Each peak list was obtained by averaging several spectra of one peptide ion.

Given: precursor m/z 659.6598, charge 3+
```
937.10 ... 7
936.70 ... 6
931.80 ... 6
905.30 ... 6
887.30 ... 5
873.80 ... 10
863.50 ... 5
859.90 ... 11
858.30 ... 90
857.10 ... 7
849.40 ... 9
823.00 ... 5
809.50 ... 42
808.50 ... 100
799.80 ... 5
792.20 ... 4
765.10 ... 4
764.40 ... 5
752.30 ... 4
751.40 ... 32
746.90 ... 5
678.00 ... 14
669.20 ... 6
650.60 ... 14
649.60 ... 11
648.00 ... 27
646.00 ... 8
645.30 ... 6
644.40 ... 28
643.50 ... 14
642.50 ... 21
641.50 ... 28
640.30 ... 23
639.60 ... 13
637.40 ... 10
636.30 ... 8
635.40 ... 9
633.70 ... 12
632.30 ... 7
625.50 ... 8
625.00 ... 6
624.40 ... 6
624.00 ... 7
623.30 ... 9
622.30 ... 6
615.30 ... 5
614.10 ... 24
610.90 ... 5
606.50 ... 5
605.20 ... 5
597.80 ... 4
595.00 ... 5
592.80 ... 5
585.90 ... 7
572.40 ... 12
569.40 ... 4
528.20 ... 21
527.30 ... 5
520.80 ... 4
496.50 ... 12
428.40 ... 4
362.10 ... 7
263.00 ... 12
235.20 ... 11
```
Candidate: DFVNFQGLGMGVAEISHR (very likely, 90%)
Mods: none; Monoisotopic mass: 1975.9574 Da; Bonds covered: 7 of 17; Protein: Putative phosphoserine aminotransferase (SPAC1F12.07, Q10349); Species: Schizosaccharomyces pombe
Peak annotations: y5 (641.50) | y12^2+ (614.10) | y13^2+ (678.00) | y16^2+ (858.30) | y17^2+ (931.80) | b2 (263.00) | b3 (362.10) | b5 (623.30) | b12^2+ (633.70) | a2 (235.20) | b6 or y14^2+ (751.40) | b7 or y15^2+ (808.50)

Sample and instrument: The biological source of the sample is Schizosaccharomyces pombe. Precursors were fragmented using CID. Fragment tolerance: 0.5 m/z.